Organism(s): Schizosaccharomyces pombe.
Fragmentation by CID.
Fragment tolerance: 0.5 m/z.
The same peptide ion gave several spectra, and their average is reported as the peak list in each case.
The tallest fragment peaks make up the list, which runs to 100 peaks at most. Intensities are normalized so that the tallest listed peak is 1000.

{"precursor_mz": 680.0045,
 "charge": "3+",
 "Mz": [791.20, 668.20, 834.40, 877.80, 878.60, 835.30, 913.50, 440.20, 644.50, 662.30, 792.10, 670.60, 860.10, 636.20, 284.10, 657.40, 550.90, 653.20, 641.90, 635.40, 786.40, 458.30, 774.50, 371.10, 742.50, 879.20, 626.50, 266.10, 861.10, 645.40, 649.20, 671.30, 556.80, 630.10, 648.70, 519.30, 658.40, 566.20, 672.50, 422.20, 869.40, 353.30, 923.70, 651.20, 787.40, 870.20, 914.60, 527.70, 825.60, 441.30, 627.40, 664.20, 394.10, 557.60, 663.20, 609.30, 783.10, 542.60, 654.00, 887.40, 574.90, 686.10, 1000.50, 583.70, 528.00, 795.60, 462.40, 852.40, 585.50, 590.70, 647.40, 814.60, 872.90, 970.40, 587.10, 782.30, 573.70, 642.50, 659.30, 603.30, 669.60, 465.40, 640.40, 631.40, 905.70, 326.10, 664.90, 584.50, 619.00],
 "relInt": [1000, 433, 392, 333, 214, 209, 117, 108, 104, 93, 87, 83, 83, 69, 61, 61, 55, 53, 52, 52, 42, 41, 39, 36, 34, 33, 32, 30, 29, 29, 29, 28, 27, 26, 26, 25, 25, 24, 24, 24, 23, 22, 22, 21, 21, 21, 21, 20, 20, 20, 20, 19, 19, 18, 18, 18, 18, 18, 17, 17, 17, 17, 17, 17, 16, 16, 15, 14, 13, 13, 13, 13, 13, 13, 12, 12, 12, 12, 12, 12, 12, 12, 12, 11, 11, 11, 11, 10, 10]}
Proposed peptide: DPASSPIGFENHPQVSVTR (prob. 0.99)
Mods: none
Chemical formula: C88H136N26O30
Theoretical neutral mass: 2036.9916 Da
Bonds covered: 9 of 18
Source protein: Structural maintenance of chromosomes protein 2 (cut14, P41003)
Position in protein: 87-105
Organism: Schizosaccharomyces pombe
Residues whose order the peaks leave open: D1-P2, F9-E10, N11-H12, P13-R19
Ions assigned: b(3)-H2O+ at 266.10 | b(3)+ at 284.10 | b(4)+ at 371.10 | b(5)-H2O+ at 440.20 | b(5)-H2O+ iso1 at 441.30 | y(9)++ at 519.30 | y(11)++ at 657.40 | b(7)+ at 668.20 | y(6)-H2O+ at 671.30 | y(13)++ at 742.50 | y(7)+ at 786.40 | y(7)+ iso1 at 787.40 | y(14)++ at 791.20 | y(15)++ at 834.40 | y(16)++ at 877.80 | y(17)++ at 913.50